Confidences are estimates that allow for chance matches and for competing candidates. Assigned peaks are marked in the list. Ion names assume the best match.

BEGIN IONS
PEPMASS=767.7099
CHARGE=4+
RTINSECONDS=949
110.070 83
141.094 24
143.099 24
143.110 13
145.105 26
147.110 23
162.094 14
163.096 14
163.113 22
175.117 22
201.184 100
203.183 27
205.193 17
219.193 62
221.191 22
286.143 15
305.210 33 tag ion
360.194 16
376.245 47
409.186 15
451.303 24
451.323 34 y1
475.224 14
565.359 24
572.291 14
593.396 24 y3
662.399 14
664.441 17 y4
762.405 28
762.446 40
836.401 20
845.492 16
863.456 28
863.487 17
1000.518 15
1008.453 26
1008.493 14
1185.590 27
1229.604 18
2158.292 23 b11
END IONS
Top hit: (itraq8)-K(itraq8)YTEVK(itraq8)PALTNM(ox)VAAAK(itraq8)
P(correct): 0.90
Close rivals: none in contention
Elemental formula: C110[13C]28H235N33[15N]4O37S; Calculated mass: 3066.8186 Da; Share of listed intensity explained: 12%; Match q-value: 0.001; Precursor neutral mass: 3066.810 Da

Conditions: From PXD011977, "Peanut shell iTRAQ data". The sample was sourced from Arachis hypogaea. Sample details: run type: fraction series; material: shell; extract: high-pH reversed-phase peptide fraction; itraq channels: mixed treatment conditions. Proteins were digested with trypsin. Instrument of acquisition: TripleTOF 5600.